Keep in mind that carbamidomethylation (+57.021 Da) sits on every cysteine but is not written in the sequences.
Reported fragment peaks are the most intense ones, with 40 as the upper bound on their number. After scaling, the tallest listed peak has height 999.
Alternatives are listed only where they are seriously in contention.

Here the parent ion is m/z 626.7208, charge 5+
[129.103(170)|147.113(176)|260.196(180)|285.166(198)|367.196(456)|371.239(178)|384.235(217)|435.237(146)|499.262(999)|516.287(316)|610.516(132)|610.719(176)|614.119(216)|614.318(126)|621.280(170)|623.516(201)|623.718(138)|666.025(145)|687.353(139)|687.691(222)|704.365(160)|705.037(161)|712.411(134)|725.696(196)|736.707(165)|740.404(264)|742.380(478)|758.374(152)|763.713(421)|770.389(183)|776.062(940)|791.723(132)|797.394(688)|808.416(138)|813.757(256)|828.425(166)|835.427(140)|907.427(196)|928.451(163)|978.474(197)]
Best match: RQVDQLTNDKARVEVERDNLAEDIM[+15.9949]R - 0.90
Modifications: oxidation on M25
Monoisotopic mass: 3128.5633 Da
Precursor error: +1.4 ppm
Share of listed intensity explained: 38%
Protein: Vimentin (VIM, P08670)
Residues: 159-184
Organism: Homo sapiens
Assigned peaks: y3 at 435.24 | y17^3 at 687.35 | y18^3 at 725.70 | y19^3 at 763.71 | y20^3 at 797.39 | b2 at 285.17 | b3 at 384.24 | b4 at 499.26 | b6 at 740.40 | y3-CH4SO at 371.24 | a6 at 712.41 | y17^3 13C at 687.69

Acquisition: The sample is from Homo sapiens. Sample details: clinical group: histologically normal; time: fetal; material: ovary; extract: basic reversed-phase peptide fractionation; method: basic reversed-phase fractionation, LTQ Orbitrap Elite; fraction: 15. The enzyme used for digestion was trypsin. Dissociation method: HCD.